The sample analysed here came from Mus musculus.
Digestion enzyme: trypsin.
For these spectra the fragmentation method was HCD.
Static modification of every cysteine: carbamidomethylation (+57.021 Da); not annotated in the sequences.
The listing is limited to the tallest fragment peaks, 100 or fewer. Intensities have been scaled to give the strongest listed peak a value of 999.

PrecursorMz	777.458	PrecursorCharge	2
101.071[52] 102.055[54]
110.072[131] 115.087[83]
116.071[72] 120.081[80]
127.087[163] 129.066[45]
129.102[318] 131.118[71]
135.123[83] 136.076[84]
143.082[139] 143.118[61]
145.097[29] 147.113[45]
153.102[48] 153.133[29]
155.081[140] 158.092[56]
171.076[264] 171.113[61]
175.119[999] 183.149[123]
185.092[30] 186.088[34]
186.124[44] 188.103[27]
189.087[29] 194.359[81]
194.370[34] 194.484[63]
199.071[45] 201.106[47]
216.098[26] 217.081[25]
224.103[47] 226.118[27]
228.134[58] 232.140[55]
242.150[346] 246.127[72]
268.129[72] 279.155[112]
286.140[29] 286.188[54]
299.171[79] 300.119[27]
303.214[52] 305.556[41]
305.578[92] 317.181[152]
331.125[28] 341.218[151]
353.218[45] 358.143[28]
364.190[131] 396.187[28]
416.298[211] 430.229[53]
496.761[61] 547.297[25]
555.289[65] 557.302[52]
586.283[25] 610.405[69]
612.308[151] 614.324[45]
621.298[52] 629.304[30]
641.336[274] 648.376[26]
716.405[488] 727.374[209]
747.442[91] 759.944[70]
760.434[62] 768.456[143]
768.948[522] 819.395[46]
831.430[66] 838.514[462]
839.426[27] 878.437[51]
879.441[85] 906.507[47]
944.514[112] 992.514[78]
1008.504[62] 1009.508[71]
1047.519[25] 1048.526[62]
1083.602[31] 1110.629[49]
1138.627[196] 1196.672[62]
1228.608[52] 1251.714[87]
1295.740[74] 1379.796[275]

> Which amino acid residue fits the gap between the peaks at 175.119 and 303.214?
Difference 128.095, in line with lysine (K) (residue mass 128.095).

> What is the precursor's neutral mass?
From (m/z − 1.00728) × 2 we get 1552.901 Da.

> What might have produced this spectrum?
LQVLRLDGNEIKR (confident)

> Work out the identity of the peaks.
175.12 (y1), 768.95 (parent-NH3^2+), 716.41 (y6), 838.51 (b7), 242.15 (b2), 1379.80 (b12), 416.30 (y3), 1138.63 (b10), 341.22 (b3), 768.46 (parent-H2O^2+), 944.51 (y8), 1251.71 (b11), 1295.74 (y11-NH3), 610.41 (b5), 831.43 (y7), 1196.67 (y10-NH3), 228.13 (int. QV), 158.09 (y1-NH3), 286.19 (y2-NH3), 102.06 (immonium E), 101.07 (immonium Q), 303.21 (y2), 1110.63 (a10), 286.14 (int. LDG), 648.38 (y11-NH3^2+)

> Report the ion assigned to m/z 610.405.
m/z 610.405 = b5; the first 5 residues (LQVLR), charge 1+.